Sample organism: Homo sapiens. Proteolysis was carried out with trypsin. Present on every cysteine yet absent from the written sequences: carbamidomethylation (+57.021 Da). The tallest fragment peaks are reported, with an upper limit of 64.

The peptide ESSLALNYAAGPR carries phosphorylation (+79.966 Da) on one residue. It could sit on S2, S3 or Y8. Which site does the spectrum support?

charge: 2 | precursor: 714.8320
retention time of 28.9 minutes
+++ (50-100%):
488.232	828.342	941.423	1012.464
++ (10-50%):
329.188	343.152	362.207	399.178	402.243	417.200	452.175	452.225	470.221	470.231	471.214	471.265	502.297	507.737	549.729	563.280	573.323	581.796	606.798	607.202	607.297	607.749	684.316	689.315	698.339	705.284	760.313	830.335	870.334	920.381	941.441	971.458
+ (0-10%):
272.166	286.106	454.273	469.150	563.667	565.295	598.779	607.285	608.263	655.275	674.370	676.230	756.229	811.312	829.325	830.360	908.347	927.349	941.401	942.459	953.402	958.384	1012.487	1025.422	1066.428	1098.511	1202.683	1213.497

The site of modification is Y8; the peptide is ESSLALNY[Phospho]AAGPR. When tested against y7 at 828.342, y8 at 941.423 and y9 at 1012.464, the placement at Y8 holds and the placement at S3 does not. When tested against y7 at 828.342, y8 at 941.423 and y9 at 1012.464, the placement at Y8 holds and the placement at S2 does not.

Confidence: 99%
Peak annotations: 286.106 b3-H2O, 329.188 y3, 417.200 b4, 470.221 b5-H2O, 471.214 y8++, 471.265 y5, 488.232 b5, 563.280 y10++, 606.798 y11++, 607.297 y11++ iso1, 698.339 b7-NH3, 811.312 y7-NH3, 828.342 y7, 941.423 y8, 958.384 b8, 1012.464 y9